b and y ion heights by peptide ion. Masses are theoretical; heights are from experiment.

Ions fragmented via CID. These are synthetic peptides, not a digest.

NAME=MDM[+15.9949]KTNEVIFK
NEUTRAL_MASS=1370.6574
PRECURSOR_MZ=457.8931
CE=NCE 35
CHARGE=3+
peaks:
(147.113 2) = y1
(247.075 4) = b2
(294.181 4) = y2
(375.213 1) = y6 2+
(394.110 3) = b3
(407.265 9) = y3
(425.737 3) = y7 2+
(433.673 3) = b7 2+
(483.207 3) = b8 2+
(489.785 4) = y8 2+
(506.334 7) = y4
(522.205 2) = b4
(539.749 2) = b9 2+
(563.302 18) = y9 2+
(613.283 6) = b10 2+
(620.816 100) = y10 2+
(623.253 3) = b5
(635.376 3) = y5
(749.419 1) = y6
(850.467 2) = y7

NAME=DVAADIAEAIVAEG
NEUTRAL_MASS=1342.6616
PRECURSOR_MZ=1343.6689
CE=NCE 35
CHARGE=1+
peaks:
(656.325 1) = b7
(785.368 2) = b8
(856.405 13) = b9
(969.489 37) = b10
(1068.557 51) = b11
(1139.594 43) = b12
(1268.637 100) = b13

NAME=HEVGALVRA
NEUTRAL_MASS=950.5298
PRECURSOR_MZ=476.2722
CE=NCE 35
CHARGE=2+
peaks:
(229.658 1) = y4 2+
(246.156 2) = y2
(267.109 46) = b2
(304.164 1) = b6 2+
(345.224 4) = y3
(366.177 12) = b3
(423.199 5) = b4
(431.748 18) = b8 2+
(458.309 32) = y4
(494.236 4) = b5
(529.346 4) = y5
(586.367 39) = y6
(607.320 3) = b6
(685.436 100) = y7
(706.388 2) = b7
(814.478 29) = y8

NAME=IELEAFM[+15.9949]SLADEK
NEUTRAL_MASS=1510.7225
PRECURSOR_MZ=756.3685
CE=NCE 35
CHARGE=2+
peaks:
(243.134 21) = b2
(276.155 12) = y2
(331.671 2) = y6 2+
(356.218 12) = b3
(391.182 26) = y3
(462.219 32) = y4
(478.723 3) = y8 2+
(485.261 15) = b4
(514.242 4) = y9 2+
(556.298 14) = b5
(575.304 17) = y5
(578.763 4) = y10 2+
(635.305 100) = y11 2+
(662.336 53) = y6
(699.826 13) = y12 2+
(703.366 26) = b6
(809.371 40) = y7
(850.401 24) = b7
(937.434 11) = b8
(956.439 79) = y8
(1027.476 85) = y9
(1050.518 17) = b9
(1121.555 22) = b10
(1156.519 45) = y10
(1236.582 18) = b11
(1269.603 47) = y11
(1365.624 14) = b12
(1398.646 2) = y12

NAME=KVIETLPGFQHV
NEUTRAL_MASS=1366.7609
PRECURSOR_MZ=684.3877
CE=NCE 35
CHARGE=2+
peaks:
(228.171 8) = b2
(255.145 31) = y2
(341.255 14) = b3
(342.677 4) = y6 2+
(383.204 10) = y3
(391.245 4) = b7 2+
(399.219 4) = y7 2+
(470.297 22) = b4
(493.289 2) = b9 2+
(514.264 2) = y9 2+
(530.272 12) = y4
(557.319 4) = b10 2+
(570.806 14) = y10 2+
(571.345 22) = b5
(587.294 20) = y5
(620.340 22) = y11 2+
(625.848 100) = b11 2+
(781.482 12) = b7
(797.430 47) = y7
(838.503 8) = b8
(898.478 51) = y8
(985.572 20) = b9
(1027.521 35) = y9
(1113.630 47) = b10
(1140.605 71) = y10
(1239.673 27) = y11

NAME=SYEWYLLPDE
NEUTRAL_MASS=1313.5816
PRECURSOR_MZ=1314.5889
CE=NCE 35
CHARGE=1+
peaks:
(473.224 4) = y4
(586.308 1) = y5
(729.288 3) = b5
(749.372 1) = y6
(842.372 19) = b6
(935.451 2) = y7
(955.456 100) = b7
(1052.509 2) = b8